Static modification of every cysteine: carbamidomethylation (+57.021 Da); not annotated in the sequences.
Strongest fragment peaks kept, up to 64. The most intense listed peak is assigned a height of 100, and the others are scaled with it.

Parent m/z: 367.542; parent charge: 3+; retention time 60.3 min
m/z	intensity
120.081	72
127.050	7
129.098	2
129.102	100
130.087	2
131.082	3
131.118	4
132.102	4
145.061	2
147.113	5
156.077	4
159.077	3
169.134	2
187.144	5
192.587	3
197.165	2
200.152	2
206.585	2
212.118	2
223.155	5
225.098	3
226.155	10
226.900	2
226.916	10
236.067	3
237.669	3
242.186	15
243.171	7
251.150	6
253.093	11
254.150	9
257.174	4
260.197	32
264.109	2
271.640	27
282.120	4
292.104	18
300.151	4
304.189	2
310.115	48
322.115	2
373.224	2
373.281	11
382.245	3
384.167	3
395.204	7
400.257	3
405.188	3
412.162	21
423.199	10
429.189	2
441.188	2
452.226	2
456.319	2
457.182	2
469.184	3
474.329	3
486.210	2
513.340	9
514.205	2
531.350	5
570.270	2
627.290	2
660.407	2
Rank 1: GN[+0.9840]HLFGTLKL
Confidence: 0.98
Molecular formula: C51H81N13O14 | Calculated mass: 1099.6026 Da
Peak assignments: immonium F 120.081, internal-GT-CO 131.082, y1+ 132.102, a2+ 145.061, internal-GT 159.077, y3++ 187.144, internal-HL-CO 223.155, internal-N[+0.9840]H-CO 225.098, y4++ 237.669, y2-H2O+ 242.186, y2-NH3+ 243.171, internal-HL 251.150, internal-N[+0.9840]H 253.093, y5-H2O++ 257.174, y2+ 260.197, a3+ 282.120, b3-H2O+ 292.104, b3+ 310.115, y3+ 373.281, a4+ 395.204, internal-GTLK 400.257, b4-H2O+ 405.188, b4+ 423.199, y4-H2O+ 456.319, y4+ 474.329, y5-H2O+ 513.340, y5+ 531.350, b5+ 570.270, b6+ 627.290, y6-H2O+ 660.407

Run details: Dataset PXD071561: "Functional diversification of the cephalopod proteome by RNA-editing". Sample organism: Doryteuthis pealeii. The study examines how extensive ADAR-mediated RNA editing in the squid Doryteuthis pealeii diversifies its proteome. Recoded peptides were measured by quantitative proteomics, together with acetylation, ADP-ribosylation and ubiquitin enrichments and matching abundance runs, to assess effects on protein stability, localization, modifications and activity. Peptides were produced with trypsin as the protease. Run on Orbitrap Exploris 480, fragmented with HCD.